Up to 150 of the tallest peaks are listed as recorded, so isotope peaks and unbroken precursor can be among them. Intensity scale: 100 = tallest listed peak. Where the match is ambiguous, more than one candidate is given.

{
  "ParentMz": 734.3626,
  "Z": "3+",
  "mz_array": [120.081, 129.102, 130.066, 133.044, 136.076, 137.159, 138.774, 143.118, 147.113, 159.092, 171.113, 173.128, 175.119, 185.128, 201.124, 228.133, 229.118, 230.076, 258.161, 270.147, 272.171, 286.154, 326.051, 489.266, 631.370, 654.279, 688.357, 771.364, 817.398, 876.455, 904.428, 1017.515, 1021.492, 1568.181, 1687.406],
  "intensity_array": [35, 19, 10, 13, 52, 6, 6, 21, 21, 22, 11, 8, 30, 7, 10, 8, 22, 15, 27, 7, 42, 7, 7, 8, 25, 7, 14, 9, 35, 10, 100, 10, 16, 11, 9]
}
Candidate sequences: {"WVEVDAALNDALSEAQENVK": "90%"}
Mods: none | Calculated monoisotopic mass: 2200.0648 Da | Error: +0.5 ppm | Matched intensity: 41% | Cleavages seen: 8 of 19 | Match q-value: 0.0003 | Protein match: Dynein heavy chain, putative (Tb03.27F10.490, Q57WX6) | Protein's organism: Trypanosoma brucei | Measured neutral mass: 2200.066 Da
Interpreted peaks: [(129.10, "y(1)-H2O"), (147.11, "y(1)"), (159.09, "immonium W"), (258.16, "a(2)"), (286.15, "b(2)"), (489.27, "y(4)"), (688.36, "y(6)"), (771.36, "b(7)"), (817.40, "y(7)"), (904.43, "y(8)"), (1017.52, "y(9)")]

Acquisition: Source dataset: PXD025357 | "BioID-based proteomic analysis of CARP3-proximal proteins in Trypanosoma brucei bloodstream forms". Source organism: Trypanosoma brucei. Sample conditions: material: cells; time: bloodstream form. Digestion: trypsin. For these measurements the instrument was Q Exactive. Where isotope peaks gave a fragment's charge, it was converted to its singly charged m/z.